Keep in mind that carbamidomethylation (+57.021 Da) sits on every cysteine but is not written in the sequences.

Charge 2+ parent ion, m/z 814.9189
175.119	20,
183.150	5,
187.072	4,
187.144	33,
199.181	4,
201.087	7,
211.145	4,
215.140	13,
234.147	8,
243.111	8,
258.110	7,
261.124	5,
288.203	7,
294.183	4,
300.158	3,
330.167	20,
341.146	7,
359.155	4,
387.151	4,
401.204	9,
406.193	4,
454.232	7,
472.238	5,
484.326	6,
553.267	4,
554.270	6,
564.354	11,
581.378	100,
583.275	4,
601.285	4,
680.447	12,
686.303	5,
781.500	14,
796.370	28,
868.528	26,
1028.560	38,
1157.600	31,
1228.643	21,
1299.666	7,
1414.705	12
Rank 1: TLDAAECSTVPPVIR (prob. 99%)
Formula: C69H117N19O24S
Error: -0.4 ppm
Share of listed intensity explained: 83%
Backbone bonds with an ion: 12 of 14
Protein match: Succinate dehydrogenase [ubiquinone] flavoprotein subunit, mitochondrial (101735811, A0A8R1WKJ3)
Position in protein: 639-653
Species: Bombyx mori
Fragment matches: [(581.378, "y5"), (1028.560, "y9"), (187.144, "a2"), (1157.600, "y10"), (868.528, "y8"), (1228.643, "y11"), (330.167, "b3"), (175.119, "y1"), (781.500, "y7"), (215.140, "b2"), (680.447, "y6"), (1414.705, "y13"), (564.354, "y5-NH3"), (401.204, "b4"), (201.087, "int(AE)"), (454.232, "b5-H2O"), (1299.666, "y12"), (288.203, "y2"), (258.110, "int(DAA)"), (484.326, "y4"), (472.238, "b5"), (583.275, "b6-H2O"), (601.285, "b6"), (294.183, "int(VPP)"), (387.151, "int(DAAE)"), (187.072, "int(DA)"), (300.158, "int(LDA)")]

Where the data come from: The biological material was derived from Bombyx mori. Sample details: material: whole animal; time: egg, freshly laid (white); stage: egg. Protease used: trypsin. For these measurements the instrument was Orbitrap Exploris 480 and fragmentation was done by HCD.